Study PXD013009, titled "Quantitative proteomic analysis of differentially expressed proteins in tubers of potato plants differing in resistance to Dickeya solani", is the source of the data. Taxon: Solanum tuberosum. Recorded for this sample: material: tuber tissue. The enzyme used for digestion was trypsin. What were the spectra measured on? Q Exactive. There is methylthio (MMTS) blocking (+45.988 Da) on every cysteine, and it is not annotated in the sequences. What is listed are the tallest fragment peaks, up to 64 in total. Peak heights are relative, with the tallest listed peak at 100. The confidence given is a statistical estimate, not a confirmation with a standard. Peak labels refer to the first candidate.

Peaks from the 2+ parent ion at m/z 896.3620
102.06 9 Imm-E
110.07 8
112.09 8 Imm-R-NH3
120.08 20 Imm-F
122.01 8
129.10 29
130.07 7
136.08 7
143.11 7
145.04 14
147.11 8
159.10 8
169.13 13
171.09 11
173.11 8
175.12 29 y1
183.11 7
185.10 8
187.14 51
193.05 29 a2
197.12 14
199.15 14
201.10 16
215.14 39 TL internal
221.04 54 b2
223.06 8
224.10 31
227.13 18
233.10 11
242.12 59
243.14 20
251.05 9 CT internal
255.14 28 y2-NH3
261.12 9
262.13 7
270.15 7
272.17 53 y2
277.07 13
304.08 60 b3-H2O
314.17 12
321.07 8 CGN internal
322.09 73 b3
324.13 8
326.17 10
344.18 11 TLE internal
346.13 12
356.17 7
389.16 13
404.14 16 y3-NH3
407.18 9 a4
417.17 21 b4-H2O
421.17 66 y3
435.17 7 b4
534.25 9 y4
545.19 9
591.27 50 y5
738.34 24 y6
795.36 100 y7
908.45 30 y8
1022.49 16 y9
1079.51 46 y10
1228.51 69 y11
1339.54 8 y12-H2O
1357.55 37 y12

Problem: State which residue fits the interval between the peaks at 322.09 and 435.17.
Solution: Taking the difference yields 113.08, in agreement with leucine or isoleucine (L/I), residue mass 113.08.

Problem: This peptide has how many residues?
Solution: 16 amino acid residues.

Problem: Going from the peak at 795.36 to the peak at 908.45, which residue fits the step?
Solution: Observed 113.09, residue mass 113.08, matched to leucine or isoleucine (L/I).

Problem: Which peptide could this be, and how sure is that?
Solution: ACTLECGNLGFGICPR [very high]

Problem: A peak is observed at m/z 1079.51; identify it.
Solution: m/z 1079.51: y10, the last 10 residues (GNLGFGICPR), charge 1+.